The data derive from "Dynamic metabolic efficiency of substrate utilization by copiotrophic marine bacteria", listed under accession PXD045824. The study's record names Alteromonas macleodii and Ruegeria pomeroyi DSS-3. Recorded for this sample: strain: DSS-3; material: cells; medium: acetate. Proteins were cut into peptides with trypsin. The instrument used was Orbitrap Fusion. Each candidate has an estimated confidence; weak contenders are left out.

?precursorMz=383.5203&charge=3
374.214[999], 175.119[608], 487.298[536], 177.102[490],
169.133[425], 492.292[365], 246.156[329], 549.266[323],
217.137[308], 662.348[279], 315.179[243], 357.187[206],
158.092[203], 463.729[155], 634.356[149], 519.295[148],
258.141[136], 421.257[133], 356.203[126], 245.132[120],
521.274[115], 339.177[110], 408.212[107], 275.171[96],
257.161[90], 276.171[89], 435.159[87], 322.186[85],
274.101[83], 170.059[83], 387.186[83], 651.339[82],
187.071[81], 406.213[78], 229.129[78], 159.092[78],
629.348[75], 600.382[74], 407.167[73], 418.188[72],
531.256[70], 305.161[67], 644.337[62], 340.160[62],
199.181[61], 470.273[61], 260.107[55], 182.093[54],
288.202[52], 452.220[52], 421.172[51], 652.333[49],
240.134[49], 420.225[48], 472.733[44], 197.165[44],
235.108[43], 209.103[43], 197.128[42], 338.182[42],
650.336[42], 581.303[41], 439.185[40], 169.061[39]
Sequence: GFEGEHAVFR 99%
Formula: C52H73N15O15
Monoisotopic mass: 1147.5411 Da
Precursor error: -1.7 ppm
Share of listed intensity explained: 28%
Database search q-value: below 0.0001
Protein: Adenylate/guanylate cyclase (SPO2978, Q5LP72)
Stretches of unproven order: G1-F2, G4-E5
Peak annotations:
374.214[999] [unassigned], 175.119[608] [y1], 487.298[536] [unassigned], 177.102[490] [a2],
169.133[425] [unassigned], 492.292[365] [y4], 246.156[329] [unassigned], 549.266[323] [unassigned],
217.137[308] [unassigned], 662.348[279] [unassigned], 315.179[243] [y5++], 357.187[206] [unassigned],
158.092[203] [y1-NH3], 463.729[155] [y8-H2O++], 634.356[149] [unassigned], 519.295[148] [unassigned],
258.141[136] [unassigned], 421.257[133] [y3], 356.203[126] [unassigned], 245.132[120] [unassigned],
521.274[115] [unassigned], 339.177[110] [unassigned], 408.212[107] [y7++], 275.171[96] [unassigned],
257.161[90] [unassigned], 276.171[89] [unassigned], 435.159[87] [unassigned], 322.186[85] [y2],
274.101[83] [unassigned], 170.059[83] [unassigned], 387.186[83] [unassigned], 651.339[82] [unassigned],
187.071[81] [unassigned], 406.213[78] [unassigned], 229.129[78] [unassigned], 159.092[78] [unassigned],
629.348[75] [y5], 600.382[74] [unassigned], 407.167[73] [unassigned], 418.188[72] [unassigned],
531.256[70] [unassigned], 305.161[67] [y2-NH3], 644.337[62] [unassigned], 340.160[62] [unassigned],
199.181[61] [unassigned], 470.273[61] [unassigned], 260.107[55] [unassigned], 182.093[54] [unassigned],
288.202[52] [unassigned], 452.220[52] [unassigned], 421.172[51] [unassigned], 652.333[49] [unassigned],
240.134[49] [unassigned], 420.225[48] [unassigned], 472.733[44] [y8++], 197.165[44] [unassigned],
235.108[43] [unassigned], 209.103[43] [unassigned], 197.128[42] [unassigned], 338.182[42] [unassigned],
650.336[42] [unassigned], 581.303[41] [unassigned], 439.185[40] [unassigned], 169.061[39] [unassigned]
Probably co-isolated: KFSGELLQAR, charge 3, m/z 383.55; its peaks: y2 246.156; b2 276.171; y3 374.214; b4 420.225; y4 487.298; b5 549.266; y5 600.382; b6 662.348